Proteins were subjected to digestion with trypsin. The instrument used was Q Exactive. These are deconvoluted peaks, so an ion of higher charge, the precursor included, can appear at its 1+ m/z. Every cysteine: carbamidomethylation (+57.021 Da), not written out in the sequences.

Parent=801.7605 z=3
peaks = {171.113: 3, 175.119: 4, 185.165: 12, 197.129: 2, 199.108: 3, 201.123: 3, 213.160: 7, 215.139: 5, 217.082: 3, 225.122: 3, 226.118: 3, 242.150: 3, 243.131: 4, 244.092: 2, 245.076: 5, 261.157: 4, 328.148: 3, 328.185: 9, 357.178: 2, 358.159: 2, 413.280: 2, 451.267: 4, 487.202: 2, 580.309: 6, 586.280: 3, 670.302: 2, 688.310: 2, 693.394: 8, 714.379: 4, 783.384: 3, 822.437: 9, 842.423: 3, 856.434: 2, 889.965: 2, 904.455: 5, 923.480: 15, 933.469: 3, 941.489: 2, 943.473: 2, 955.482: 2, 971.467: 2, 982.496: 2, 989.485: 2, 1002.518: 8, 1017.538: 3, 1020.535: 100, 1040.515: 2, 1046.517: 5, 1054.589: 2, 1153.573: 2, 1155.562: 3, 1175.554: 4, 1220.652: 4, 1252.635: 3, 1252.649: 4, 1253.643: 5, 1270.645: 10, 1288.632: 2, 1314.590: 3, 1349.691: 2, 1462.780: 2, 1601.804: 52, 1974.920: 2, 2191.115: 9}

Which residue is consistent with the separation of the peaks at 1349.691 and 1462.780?
The observed gap, 113.089, agrees with the residue mass of leucine or isoleucine (L/I), 113.084.

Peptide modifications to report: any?
No, there is none to report.

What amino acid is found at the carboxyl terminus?
R, that is, arginine.

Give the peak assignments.
1020.535 y8; 923.480 y7; 185.165 a2; 1270.645 b11; 2191.115 y18; 822.437 y6; 328.185 b3; 693.394 y5; 1002.518 y8-H2O; 213.160 b2; 580.309 y4; 451.267 y3; 1220.652 y10; 175.119 y1; 217.082 internal ES; 199.108 internal PT; 171.113 internal PT-CO; 201.123 internal SI; 1252.635 b11-H2O; 328.148 internal PTE; 1462.780 y12; 244.092 internal EN; 358.159 internal DIE; 1349.691 y11; 941.489 b8; 487.202 internal DIEE

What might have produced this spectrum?
VLDIEENKLESIPTEIEYLR
Est. probability: 99%
Alternative assignments: none

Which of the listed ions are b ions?
b2, b3, b8 and b11.

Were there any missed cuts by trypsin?
Count: 1. Location: after K8.

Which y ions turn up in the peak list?
y1, y3, y4, y5, y6, y7, y8, y10, y11, y12 and y18.